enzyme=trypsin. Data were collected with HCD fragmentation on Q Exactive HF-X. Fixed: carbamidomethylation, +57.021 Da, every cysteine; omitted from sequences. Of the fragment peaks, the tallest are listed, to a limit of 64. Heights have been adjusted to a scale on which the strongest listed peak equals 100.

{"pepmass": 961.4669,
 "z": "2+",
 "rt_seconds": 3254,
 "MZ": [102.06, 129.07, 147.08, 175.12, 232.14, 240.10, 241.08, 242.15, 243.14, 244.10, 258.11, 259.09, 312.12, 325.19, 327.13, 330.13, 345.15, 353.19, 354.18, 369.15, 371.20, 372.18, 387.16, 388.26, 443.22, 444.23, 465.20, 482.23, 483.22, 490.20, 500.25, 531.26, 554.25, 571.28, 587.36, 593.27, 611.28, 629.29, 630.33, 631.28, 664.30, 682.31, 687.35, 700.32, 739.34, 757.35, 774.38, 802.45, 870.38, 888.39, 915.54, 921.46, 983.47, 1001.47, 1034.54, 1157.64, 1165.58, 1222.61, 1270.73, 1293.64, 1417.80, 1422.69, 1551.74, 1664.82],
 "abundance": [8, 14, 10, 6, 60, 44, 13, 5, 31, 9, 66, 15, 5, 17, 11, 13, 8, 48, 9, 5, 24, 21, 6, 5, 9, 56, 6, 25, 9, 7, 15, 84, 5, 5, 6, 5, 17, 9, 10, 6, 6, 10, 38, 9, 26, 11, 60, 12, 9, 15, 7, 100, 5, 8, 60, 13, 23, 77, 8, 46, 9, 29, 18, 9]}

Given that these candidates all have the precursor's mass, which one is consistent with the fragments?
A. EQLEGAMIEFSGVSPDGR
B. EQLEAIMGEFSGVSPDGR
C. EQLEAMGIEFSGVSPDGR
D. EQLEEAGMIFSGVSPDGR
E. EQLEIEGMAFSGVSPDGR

Answer: D
In terms of matched b and y ions, the counts are 14 for A, 16 for B, 15 for C, 22 for D and 14 for E.

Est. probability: 0.99
Assigned peaks: 102.06 a1; 129.07 int(AG); 175.12 y1; 232.14 y2; 240.10 b2-H2O; 241.08 b2-NH3; 242.15 int(QL); 243.14 int(LE); 258.11 b2; 312.12 int(EEA-H2O); 330.13 int(EEA); 353.19 b3-H2O; 371.20 b3; 372.18 int(LEE); 387.16 int(EEAG); 443.22 int(LEEA); 444.23 y4; 482.23 b4-H2O; 500.25 b4; 531.26 y5; 611.28 b5-H2O; 629.29 b5; 630.33 y6; 682.31 b6-H2O; 687.35 y7; 700.32 b6; 739.34 b7-H2O; 757.35 b7; 774.38 y8; 870.38 b8-H2O; 888.39 b8; 921.46 y9; 983.47 b9-H2O; 1001.47 b9; 1034.54 y10; 1165.58 y11; 1222.61 y12; 1293.64 y13; 1422.69 y14; 1551.74 y15; 1664.82 y16